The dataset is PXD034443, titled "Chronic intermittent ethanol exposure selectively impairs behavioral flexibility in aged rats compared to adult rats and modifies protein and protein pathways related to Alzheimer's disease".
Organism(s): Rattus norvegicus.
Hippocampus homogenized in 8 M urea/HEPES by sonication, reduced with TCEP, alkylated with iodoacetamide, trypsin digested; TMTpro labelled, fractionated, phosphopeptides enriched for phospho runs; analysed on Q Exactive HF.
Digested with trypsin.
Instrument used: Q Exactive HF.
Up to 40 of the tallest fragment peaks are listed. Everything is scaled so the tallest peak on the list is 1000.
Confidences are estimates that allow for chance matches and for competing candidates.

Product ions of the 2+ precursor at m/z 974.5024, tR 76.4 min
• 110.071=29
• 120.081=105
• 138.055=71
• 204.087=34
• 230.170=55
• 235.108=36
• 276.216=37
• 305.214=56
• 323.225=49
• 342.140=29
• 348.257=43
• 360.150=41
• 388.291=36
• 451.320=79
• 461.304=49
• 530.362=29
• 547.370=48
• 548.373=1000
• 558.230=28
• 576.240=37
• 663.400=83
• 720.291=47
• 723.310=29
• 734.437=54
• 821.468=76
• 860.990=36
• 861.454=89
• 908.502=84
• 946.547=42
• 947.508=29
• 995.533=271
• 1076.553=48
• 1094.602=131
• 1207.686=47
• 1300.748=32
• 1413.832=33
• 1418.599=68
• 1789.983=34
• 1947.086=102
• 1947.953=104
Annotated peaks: imm(F) = 120.08 | b2 = 235.11 | tag ion = 305.21 | int. SGNT = 360.15 | y1 = 451.32 | y2-18 = 530.36 | y2 = 548.37 | y3 = 663.40 | b7-18 = 723.31 | y4 = 734.44 | y5 = 821.47 | y6 = 908.50 | y7 = 995.53 | y8 = 1094.60 | y9 = 1207.69
Ranking:
* FSFSGNTLVSSSADPK(tmtpro): 0.99
Mods: a TMTpro tag on K16; Chemical formula: C80[13C]7H135N19[15N]2O29; Calculated monoisotopic mass: 1946.9910 Da; Share of listed intensity explained: 64%; Bonds covered: 10 of 15; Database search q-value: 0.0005; Residues the ladder does not order: F1-S2, F3-T7